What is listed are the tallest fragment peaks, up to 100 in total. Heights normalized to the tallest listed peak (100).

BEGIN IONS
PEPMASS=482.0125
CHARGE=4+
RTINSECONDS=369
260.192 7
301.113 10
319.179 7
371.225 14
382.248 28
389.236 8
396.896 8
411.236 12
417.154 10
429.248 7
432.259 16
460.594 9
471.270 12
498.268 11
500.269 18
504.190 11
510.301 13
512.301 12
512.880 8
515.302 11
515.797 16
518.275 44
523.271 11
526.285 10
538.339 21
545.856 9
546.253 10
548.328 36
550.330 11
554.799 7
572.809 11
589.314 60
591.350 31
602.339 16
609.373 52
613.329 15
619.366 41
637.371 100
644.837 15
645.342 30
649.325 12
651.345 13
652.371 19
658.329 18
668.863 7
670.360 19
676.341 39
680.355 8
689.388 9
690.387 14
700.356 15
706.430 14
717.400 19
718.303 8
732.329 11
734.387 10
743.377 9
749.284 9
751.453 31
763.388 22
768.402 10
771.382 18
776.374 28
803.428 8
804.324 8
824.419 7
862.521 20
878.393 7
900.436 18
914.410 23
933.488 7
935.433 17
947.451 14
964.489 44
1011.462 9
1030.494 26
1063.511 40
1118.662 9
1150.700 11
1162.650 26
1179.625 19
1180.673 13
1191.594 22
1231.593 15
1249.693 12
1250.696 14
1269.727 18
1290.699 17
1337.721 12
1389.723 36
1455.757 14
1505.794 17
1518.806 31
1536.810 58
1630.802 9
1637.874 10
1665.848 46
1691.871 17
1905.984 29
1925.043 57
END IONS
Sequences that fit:
#1 PRKPSAPKKGDSSAEELK: 0.99
Mods: none; Chemical formula: C82H141N25O28; Calculated monoisotopic mass: 1924.0378 Da; Error: -8.8 ppm; Cleavages seen: 13 of 17; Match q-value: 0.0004; Source protein: Large ribosomal subunit protein eL13 (RPL13, P26373); Residues: 128-145; Species: Homo sapiens
Marked peaks:
637.371 b6
589.314 y5
1536.810 b15
1925.043 precursor
609.373 a6
1665.848 b16
518.275 y4
619.366 b6-H2O
1063.511 y10
676.341 y6
548.328 b5-H2O
1389.723 b14-H2O
1518.806 b15-H2O
382.248 b3
1162.650 b11
1191.594 y11
763.388 y7
862.521 b8
717.400 b7-NH3
500.269 y4-H2O
658.329 y6-H2O
935.433 y9
515.797 b10-NH3²⁺
613.329 internal PKKGDS
644.837 y12²⁺
371.225 y3-H2O
1250.696 b12 M+1
1249.693 b12
515.302 b10-H2O²⁺
523.271 y10-H2O²⁺
572.809 b11-H2O²⁺
417.154 internal SAEE
526.285 internal PKKGD
680.355 y13²⁺
389.236 y3
260.192 y2
319.179 b6²⁺
878.393 y8
429.248 internal KKGD
824.419 b16-H2O²⁺
668.863 b13²⁺

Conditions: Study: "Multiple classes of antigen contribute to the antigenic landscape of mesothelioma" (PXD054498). The biological source of the sample is Homo sapiens. Recorded for this sample: material: pleural effusion cells; clinical group: epithelioid malignant pleural mesothelioma; extract: HLA class I peptides (W6/32 immunoprecipitation). These are peptides measured without any protease digest. The instrument in this experiment was Bruker Daltonics timsTOF series.